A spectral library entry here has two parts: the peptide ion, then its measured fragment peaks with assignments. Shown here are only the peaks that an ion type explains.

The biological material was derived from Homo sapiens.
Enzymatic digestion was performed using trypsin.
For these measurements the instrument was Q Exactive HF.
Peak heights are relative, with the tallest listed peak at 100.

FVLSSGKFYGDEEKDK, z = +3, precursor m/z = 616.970
[120.081] 100 [imm F]
[129.102] 63 [y_1-H2O]
[130.087] 5 [y_1-NH3]
[136.076] 5 [imm Y]
[147.113] 13 [y_1]
[173.129] 8 [LS-CO internal]
[185.165] 18 [VL-CO internal]
[186.124] 14 [GK internal]
[201.122] 5 [LS internal]
[213.160] 7 [VL internal]
[219.149] 92 [a_2]
[247.144] 29 [b_2]
[258.145] 5 [EK internal]
[262.139] 14 [y_2]
[390.232] 4 [y_3]
[648.322] 6 [y_5]
[701.816] 5 [y_12(2+)]
[745.341] 23 [y_13(2+)]
[801.877] 28 [y_14(2+)]
[820.366] 15 [y_7]
[983.427] 19 [y_8]
[1130.489] 23 [y_9]
Posterior probability: 0.99

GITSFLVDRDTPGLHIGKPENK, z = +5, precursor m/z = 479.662
[110.072] 48 [imm H]
[120.081] 40 [imm F]
[129.103] 24 [y_1-H2O]
[130.087] 3 [y_1-NH3]
[143.118] 100 [a_2]
[147.113] 3 [y_1]
[161.093] 21 [TS-CO internal]
[171.077] 3 [TS-H2O internal]
[171.113] 13 [b_2]
[189.087] 11 [TS internal]
[207.113] 20 [SF-CO internal]
[223.155] 3 [LH-CO internal]
[226.157] 2 [KP internal]
[235.108] 4 [SF internal]
[251.151] 5 [LH internal]
[254.150] 11 [b_3-H2O]
[261.156] 9 [y_2]
[308.173] 3 [y_5(2+)]
[453.253] 2 [y_8-NH3(2+)]
[461.761] 12 [y_8(2+)]
[469.244] 2 [y_4-H2O]
[470.224] 3 [y_4-NH3]
[487.253] 18 [y_4]
[521.288] 3 [y_14(3+)]
[544.279] 2 [b_10-NH3(2+)]
[552.793] 10 [b_10(2+)]
[592.654] 9 [y_16(3+)]
[595.339] 4 [y_11(2+)]
[630.347] 14 [y_17(3+)]
[672.366] 17 [y_6]
[679.375] 7 [y_18(3+)]
[785.454] 16 [y_7]
[888.470] 3 [y_16(2+)]
Posterior probability: 0.99

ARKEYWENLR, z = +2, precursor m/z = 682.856
[136.076] 15 [imm Y]
[158.093] 11 [y_1-NH3]
[175.119] 100 [y_1]
[211.120] 42 [b_2-NH3]
[228.147] 17 [b_2]
[271.177] 10 [y_2-NH3]
[288.200] 11 [y_2]
[402.250] 13 [y_3]
[569.293] 10 [y_8(2+)]
[674.345] 72 [p-NH3(2+)]
[880.432] 44 [y_6]
[963.457] 14 [b_7]
[1009.487] 33 [y_7]
[1137.571] 36 [y_8]
Posterior probability: 0.99